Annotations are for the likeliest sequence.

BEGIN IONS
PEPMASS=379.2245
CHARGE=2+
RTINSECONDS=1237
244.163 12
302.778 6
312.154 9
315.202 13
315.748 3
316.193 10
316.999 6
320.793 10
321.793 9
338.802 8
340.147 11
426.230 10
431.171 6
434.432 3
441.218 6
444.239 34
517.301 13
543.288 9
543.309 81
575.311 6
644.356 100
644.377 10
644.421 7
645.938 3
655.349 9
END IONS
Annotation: y2 +PK at 244.163, y3 +A at 315.202, y4 +E at 444.239, y5 +V at 543.309, y6 +T at 644.356, y4-H2O at 426.230
First choice: ITVEAPK (99%)
Formula: C34H60N8O11 | Monoisotopic mass: 756.4382 Da | Bonds covered: 5 of 6 | Taxon: Caulobacter vibrioides | Specificity: one end was not made by the enzyme | Order taken from the database: P6-K7

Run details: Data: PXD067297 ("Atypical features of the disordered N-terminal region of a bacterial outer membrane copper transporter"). This sample is of Caulobacter vibrioides NA1000 origin. Sample conditions: strain: NA1000; medium: PYE. enzyme=trypsin. Instrument | timsTOF Pro.